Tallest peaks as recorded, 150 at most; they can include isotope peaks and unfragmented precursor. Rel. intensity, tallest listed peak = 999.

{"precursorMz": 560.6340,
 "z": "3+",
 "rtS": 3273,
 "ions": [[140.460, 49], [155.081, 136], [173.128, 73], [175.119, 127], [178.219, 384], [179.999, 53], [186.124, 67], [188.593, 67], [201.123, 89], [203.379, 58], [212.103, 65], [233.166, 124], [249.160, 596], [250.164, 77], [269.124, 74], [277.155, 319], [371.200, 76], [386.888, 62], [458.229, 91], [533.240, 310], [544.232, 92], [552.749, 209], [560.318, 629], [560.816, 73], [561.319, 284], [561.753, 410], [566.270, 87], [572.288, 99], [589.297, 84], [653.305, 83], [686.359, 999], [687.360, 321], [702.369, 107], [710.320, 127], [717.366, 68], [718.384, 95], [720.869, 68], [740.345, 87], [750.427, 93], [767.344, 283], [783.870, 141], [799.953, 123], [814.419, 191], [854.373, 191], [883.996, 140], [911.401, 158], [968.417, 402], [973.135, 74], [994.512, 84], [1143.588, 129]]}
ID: YLLFSK(+114.04)QPSQAQR
How sure: confident
Calculated monoisotopic mass: 1678.8791 Da
Bond coverage: 6 of 12
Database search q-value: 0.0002
Observed mass: 1678.880 Da
Order taken from the database: Y1-L2, L3-F4, S5-K6, S9-Q12
Matched peaks: 686.359 (y(6)), 249.160 (a(2)), 687.360 (y(6) isotope), 277.155 (b(2)), 814.419 (y(7)), 1143.588 (y(9)), 175.119 (y(1)), 702.369 (y(11)++), 572.288 (y(9)++), 589.297 (y(5)), 250.164 (a(2) isotope)

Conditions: Species of origin: Homo sapiens. The sample: strain: HEK293T; material: cells; genotype: mysterin RING finger and ATPase mutant (H4014N/K2426A/K2775A) overexpression; extract: K-ε-GG ubiquitin remnant peptide enrichment. The sample was digested using trypsin. Precursors were fragmented using HCD; instrument: Orbitrap Fusion Lumos.